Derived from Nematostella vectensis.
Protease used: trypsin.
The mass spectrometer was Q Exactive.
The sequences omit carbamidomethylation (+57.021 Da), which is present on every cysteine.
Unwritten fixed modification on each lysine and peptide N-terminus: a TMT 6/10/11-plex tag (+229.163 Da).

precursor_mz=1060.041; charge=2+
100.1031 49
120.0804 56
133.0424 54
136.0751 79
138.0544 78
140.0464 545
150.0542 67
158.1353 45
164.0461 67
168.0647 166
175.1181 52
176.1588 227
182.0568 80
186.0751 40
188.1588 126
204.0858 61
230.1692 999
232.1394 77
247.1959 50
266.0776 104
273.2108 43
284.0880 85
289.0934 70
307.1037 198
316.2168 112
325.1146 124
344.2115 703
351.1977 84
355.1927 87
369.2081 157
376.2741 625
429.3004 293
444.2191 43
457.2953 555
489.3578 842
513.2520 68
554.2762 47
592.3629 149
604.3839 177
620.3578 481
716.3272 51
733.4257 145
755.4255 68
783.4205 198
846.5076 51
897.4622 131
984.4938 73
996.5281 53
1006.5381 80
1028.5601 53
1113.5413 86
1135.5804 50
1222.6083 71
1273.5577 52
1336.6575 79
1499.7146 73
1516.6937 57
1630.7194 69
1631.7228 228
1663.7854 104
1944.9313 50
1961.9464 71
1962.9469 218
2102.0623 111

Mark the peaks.
376.27 → y1 +K
489.36 → y2 +I
604.38 → y3 +D
733.43 → y4 +E
846.51 → y5 +I
1006.54 → y6 +C
1135.58 → y7 +E
1222.61 → y8 +S
1336.66 → y9 +N
1499.71 → y10 +Y
344.21 → b1 +N
457.30 → b2 +L
620.36 → b3 +Y
783.42 → b4 +Y
897.46 → b5 +N
984.49 → b6 +S
1113.54 → b7 +E
1273.56 → b8 +C
1630.72 → b11 +IED
316.22 → a1
429.30 → a2
592.36 → a3
755.43 → a4
133.04 → Imm-C(cam)
136.08 → Imm-Y
230.17 → whole tag

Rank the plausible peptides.
NLYYNSECIEDIK [99%]